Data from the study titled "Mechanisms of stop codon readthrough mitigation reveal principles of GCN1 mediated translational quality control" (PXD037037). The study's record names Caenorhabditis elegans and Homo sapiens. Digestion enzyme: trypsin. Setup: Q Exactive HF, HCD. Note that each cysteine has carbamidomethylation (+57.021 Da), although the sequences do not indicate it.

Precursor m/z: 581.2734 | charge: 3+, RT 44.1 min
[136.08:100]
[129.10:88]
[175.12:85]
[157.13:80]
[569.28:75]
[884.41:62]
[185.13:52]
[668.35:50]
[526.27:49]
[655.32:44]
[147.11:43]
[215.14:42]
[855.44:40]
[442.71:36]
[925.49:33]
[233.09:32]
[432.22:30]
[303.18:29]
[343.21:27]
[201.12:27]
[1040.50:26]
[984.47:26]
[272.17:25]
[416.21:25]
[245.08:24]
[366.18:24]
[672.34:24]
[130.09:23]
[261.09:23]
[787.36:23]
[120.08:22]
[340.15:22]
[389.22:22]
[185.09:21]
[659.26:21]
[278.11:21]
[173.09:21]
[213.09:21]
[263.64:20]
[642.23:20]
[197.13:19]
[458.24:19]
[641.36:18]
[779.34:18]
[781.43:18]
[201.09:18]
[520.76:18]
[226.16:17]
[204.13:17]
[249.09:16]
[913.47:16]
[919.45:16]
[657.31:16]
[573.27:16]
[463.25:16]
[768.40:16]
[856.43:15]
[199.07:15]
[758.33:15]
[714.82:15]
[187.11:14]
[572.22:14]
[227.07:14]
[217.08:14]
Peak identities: y1 at 175.12, y2 at 303.18, y3 at 432.22, y4 at 569.28, y5 at 668.35, y6 at 781.43, y8 at 925.49, y8(2+) at 463.25, y9 at 1040.50, y9(2+) at 520.76, y12(2+) at 657.31, y13(2+) at 714.82, y14(2+) at 779.34, b2 at 185.13, a2 at 157.13, internal-VHE at 366.18
ID: LAEDSGEDGSIVHEQR
ID confidence: confident, 99%
Modifications: none
Calculated monoisotopic mass: 1740.7915 Da
Taxon: Caenorhabditis elegans